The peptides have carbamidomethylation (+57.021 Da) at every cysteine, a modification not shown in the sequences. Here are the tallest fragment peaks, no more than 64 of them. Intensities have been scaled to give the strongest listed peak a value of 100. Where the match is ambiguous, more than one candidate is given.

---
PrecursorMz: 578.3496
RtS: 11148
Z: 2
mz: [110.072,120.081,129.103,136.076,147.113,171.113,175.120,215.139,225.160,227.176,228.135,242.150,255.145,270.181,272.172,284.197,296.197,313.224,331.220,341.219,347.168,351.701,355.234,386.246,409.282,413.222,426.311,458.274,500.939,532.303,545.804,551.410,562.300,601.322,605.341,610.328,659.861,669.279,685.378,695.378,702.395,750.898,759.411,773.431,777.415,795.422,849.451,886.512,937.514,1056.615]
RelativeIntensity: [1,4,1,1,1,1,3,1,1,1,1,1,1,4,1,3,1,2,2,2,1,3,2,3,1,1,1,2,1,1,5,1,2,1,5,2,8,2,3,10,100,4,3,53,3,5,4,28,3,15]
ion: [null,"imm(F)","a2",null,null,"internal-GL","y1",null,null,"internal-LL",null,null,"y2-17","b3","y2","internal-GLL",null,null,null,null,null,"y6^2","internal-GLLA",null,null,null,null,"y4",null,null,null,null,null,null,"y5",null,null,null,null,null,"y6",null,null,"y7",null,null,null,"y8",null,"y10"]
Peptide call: VGLLAPFSVPR (99%)
Mods: none | Elemental formula: C55H90N14O13 | Error: +3.0 ppm | Share of listed intensity explained: 74% | Source protein: Nrap protein (BN1205_040570, A0A125YV53) | Location: 303-313 | Stretches of unproven order: G2-L3, S8-V9

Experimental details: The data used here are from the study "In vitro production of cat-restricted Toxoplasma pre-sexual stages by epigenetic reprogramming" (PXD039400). Species in the dataset: Homo sapiens and Toxoplasma gondii RH. Conditions of this sample: strain: RH AP2XII-1 mAID / AP2XI-2 mAID; material: infected human foreskin fibroblast cells; genotype: AP2XII-1 and AP2XI-2 conditional double knockdown (auxin-inducible degron); treatment: indole-3-acetic acid (AP2 depletion); time: 48 h; medium: DMEM with 10% fetal bovine serum. Proteins were subjected to digestion with trypsin. The measurements were made on Q Exactive HF.